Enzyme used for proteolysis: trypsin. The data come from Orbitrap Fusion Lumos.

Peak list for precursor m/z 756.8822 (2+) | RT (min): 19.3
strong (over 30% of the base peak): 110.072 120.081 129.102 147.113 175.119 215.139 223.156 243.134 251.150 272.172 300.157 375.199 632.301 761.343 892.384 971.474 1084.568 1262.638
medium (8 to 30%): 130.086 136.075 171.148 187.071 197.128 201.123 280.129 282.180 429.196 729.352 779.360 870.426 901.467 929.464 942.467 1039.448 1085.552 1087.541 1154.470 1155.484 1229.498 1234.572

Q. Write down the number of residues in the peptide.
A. Its length is 13 residues.

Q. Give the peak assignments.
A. 147.113 y1 | 870.426 y7 | 971.474 y8 | 1084.568 y9 | 187.071 b2 | 300.157 b3 | 429.196 b4 | 129.102 y1-H2O | 130.086 y1-NH3 | 110.072 H immonium

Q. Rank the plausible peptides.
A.
- GELEITDLTEQHK [almost certain]
Apparently also in the isolation window: LGEVHDGASTM[Oxidation]DFMEQEAER, charge 3, m/z 756.66; its peaks: 175.119 y1 | 375.199 y3 | 632.301 y5 | 761.343 y6 | 892.384 y7 | 1039.448 y8 | 1154.470 y9